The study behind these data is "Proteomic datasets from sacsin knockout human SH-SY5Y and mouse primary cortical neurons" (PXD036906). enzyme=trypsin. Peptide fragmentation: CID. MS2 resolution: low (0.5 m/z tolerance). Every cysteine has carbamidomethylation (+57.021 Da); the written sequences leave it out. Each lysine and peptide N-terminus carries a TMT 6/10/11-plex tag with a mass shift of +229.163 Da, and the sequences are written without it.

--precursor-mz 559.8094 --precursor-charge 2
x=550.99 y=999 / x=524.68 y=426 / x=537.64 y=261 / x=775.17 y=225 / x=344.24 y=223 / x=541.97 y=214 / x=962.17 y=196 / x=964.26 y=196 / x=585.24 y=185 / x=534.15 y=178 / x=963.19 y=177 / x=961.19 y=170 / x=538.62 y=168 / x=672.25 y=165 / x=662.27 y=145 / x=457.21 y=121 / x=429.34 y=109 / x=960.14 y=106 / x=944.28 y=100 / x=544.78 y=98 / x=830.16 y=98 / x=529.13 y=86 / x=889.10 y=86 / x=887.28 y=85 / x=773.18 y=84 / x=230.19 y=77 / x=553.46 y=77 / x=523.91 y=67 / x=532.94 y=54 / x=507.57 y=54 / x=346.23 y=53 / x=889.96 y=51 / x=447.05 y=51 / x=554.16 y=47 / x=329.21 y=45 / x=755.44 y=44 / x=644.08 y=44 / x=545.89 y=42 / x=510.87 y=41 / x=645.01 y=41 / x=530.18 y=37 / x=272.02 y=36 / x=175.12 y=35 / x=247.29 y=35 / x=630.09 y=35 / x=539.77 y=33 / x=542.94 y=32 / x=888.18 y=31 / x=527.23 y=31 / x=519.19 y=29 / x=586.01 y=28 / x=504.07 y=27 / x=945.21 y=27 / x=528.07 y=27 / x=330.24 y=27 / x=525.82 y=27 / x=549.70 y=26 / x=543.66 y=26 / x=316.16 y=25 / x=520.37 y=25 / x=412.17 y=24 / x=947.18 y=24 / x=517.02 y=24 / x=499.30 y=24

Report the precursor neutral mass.
The m/z less the proton mass (1.00728), all multiplied by 2, is 1117.604 Da.

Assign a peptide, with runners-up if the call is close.
* NLQSTGGGR, 99%

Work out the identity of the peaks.
175.12,y_1
447.05,y_5
534.15,y_6
662.27,y_7
775.17,y_8
344.24,b_1
457.21,b_2
585.24,b_3
672.25,b_4
773.18,b_5
830.16,b_6
887.28,b_7
944.28,b_8
272.02,y_3-NH3
517.02,y_6-NH3
755.44,b_5-H2O
316.16,a_1
429.34,a_2
550.99,prec-H2O²⁺
888.18,b_7 M+1
945.21,b_8 M+1